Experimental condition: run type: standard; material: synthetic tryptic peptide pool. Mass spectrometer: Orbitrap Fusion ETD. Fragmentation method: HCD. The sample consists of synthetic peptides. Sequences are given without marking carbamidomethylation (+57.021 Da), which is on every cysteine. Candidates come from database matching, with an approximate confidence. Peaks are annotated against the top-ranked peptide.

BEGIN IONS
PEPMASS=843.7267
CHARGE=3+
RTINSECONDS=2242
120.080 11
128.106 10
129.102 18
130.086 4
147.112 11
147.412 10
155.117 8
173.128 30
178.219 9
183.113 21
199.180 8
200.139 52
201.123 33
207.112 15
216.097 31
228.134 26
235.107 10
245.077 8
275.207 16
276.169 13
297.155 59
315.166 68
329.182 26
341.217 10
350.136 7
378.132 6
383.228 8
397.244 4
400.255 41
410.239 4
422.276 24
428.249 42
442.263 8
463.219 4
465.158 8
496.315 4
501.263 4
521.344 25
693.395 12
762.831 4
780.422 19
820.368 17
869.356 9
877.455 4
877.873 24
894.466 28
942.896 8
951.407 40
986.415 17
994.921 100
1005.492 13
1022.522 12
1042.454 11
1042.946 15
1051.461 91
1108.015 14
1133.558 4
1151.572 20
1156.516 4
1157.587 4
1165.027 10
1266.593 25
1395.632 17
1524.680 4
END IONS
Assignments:
y1+ 147.11
y2+ 275.21
y3+ 422.28
y4+ 521.34
y6+ 693.40
y7+ 780.42
y8+ 894.47
y9+ 1022.52
y10+ 1151.57
y11+ 1266.59
y12+ 1395.63
y13+ 1524.68
y13++ 762.83
y14++ 820.37
y15++ 877.87
y16++ 951.41
y17++ 994.92
y18++ 1051.46
y19++ 1108.02
y20++ 1165.03
b2+ 201.12
b3+ 315.17
b4+ 428.25
b9+ 1005.49
y1-H2O+ 129.10
y1-NH3+ 130.09
y8-NH3+ 877.46
y10-H2O+ 1133.56
y15-NH3++ 869.36
y16-NH3++ 942.90
y17-NH3++ 986.42
y18-H2O++ 1042.45
y18-NH3++ 1042.95
y20-NH3++ 1156.52
b2-H2O+ 183.11
b3-H2O+ 297.16
b4-H2O+ 410.24
a2+ 173.13
a4+ 400.26
int NI-CO 200.14
int SF-CO 207.11
int TN 216.10
int NI 228.13
int SF 235.11
int DE 245.08
int FK 276.17
int TNI 329.18
int NII 341.22
int SFD 350.14
int FDD 378.13
int TNII 442.26
int ISFD 463.22
int SFDD 465.16
Imm-F 120.08
Peptide: VTNIISFDDEEDEQNSGDVFKK (very strong, 99%)
Modified residues: none
Chemical formula: C108H165N27O43
Theoretical neutral mass: 2528.1555 Da
Precursor mass error: +1.1 ppm
Cleavages seen: 19 of 21
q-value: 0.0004
Neutral mass: 2528.158 Da
Stretches of unproven order: V1-T2, G17-D18